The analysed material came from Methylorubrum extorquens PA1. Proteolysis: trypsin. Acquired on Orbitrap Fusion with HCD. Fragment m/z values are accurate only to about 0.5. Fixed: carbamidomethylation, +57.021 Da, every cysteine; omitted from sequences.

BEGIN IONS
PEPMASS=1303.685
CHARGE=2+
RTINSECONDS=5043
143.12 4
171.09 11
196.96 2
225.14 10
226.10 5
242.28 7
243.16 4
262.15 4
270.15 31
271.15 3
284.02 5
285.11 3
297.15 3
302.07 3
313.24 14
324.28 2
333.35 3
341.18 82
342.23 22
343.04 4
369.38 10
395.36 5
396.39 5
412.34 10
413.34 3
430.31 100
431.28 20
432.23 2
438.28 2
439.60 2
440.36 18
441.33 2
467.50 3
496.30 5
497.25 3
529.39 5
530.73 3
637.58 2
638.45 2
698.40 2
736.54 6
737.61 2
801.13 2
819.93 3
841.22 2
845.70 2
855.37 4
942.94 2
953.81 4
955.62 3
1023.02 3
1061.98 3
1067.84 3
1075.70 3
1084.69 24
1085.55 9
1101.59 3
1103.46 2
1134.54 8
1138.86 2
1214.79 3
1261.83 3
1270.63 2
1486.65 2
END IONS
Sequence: VAVAVPAGAAQGEATVIENDLTVPADK 0.90
Explained intensity: 63%; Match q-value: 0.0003; Protein match: Uncharacterized protein (KEC54_03265, A0AAX3WIX1); Residues: 143-169; Residues whose order the peaks leave open: V1-A2, P6-A9, A10-V16, E18-T22, D26-K27
Peak identities: 430.31: y4, 341.18: b4, 270.15: b3, 431.28: y4 isotope, 440.36: b5, 313.24: a4, 171.09: b2, 412.34: a5, 242.28: a3, 736.54: b9, 529.39: y5, 143.12: a2, 262.15: y2, 955.62: y9-NH3, 1214.79: y11, 333.35: y3, 1101.59: y10, 737.61: b9 isotope, 324.28: b4-NH3, 441.33: b5 isotope, 637.58: a8